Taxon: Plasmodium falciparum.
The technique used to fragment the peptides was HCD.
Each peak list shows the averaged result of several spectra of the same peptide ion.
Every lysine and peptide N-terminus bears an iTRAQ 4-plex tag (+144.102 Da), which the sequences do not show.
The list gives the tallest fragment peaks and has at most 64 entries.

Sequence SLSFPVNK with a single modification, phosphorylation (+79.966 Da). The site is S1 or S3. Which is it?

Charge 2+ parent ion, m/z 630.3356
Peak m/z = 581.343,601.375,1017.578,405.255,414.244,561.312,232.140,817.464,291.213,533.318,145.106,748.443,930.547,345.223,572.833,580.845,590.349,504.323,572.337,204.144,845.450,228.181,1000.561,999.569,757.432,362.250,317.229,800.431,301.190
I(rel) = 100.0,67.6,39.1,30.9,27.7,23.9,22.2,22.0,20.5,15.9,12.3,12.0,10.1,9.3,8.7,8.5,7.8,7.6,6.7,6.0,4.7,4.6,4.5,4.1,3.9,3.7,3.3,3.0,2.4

With the modification on S3 there is a fit to b1 at 232.140 and b2 at 345.223; with it on S1 there is not. Site = S3; peptide = SLS[Phospho]FPVNK.

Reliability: near certain
What each peak is: {"y1 +K": 291.213, "y2 +N": 405.255, "y3 +V": 504.323, "y4 +P": 601.375, "y4^2": 301.190, "y5 +F": 748.443, "b1 +S": 232.140, "b2 +L": 345.223, "y6-H3PO4": 817.464, "y7-H3PO4": 930.547, "b3-H3PO4": 414.244, "b4-H3PO4": 561.312, "b6-H3PO4": 757.432, "a1": 204.144, "a2": 317.229, "precursor-H3PO4^2": 581.343, "tag ion": 145.106}